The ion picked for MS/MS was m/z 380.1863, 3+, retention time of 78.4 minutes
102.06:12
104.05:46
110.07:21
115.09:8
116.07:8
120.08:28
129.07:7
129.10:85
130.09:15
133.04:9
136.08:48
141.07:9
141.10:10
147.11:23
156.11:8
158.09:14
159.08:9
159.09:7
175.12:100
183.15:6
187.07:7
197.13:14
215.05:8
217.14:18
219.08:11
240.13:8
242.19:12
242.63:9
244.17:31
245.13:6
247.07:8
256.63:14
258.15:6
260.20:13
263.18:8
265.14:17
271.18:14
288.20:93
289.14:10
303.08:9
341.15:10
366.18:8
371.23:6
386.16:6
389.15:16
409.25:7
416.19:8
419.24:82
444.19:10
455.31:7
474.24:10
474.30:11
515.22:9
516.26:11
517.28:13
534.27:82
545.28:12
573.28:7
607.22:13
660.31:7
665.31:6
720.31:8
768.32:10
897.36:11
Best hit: LKECMDMLR
Est. probability: 98%
Lower-ranked matches: nothing close
Modified residues: none; Calculated monoisotopic mass: 1137.5345 Da; Share of listed intensity explained: 47%; Species: Homo sapiens; Order not shown by the fragments: L1-K2
Interpreted peaks: [(102.06, "immonium E"), (104.05, "immonium M"), (158.09, "y1-NH3"), (175.12, "y1"), (219.08, "internal-MD-CO"), (240.13, "internal-KE-H2O"), (242.19, "b2"), (247.07, "internal-MD"), (258.15, "internal-KE"), (271.18, "y2-NH3"), (288.20, "y2"), (371.23, "b3"), (419.24, "y3"), (474.24, "b4"), (516.26, "y4-H2O"), (534.27, "y4"), (665.31, "y5"), (720.31, "b6"), (768.32, "y6"), (897.36, "y7")]

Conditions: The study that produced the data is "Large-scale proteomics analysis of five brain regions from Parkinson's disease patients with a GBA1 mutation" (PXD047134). Sample species: Homo sapiens. Experimental condition: material: brain tissue; clinical group: idiopathic Parkinson's disease. The sample was digested using trypsin. The fragmentation method was HCD, and the measurements were made on Q Exactive HF.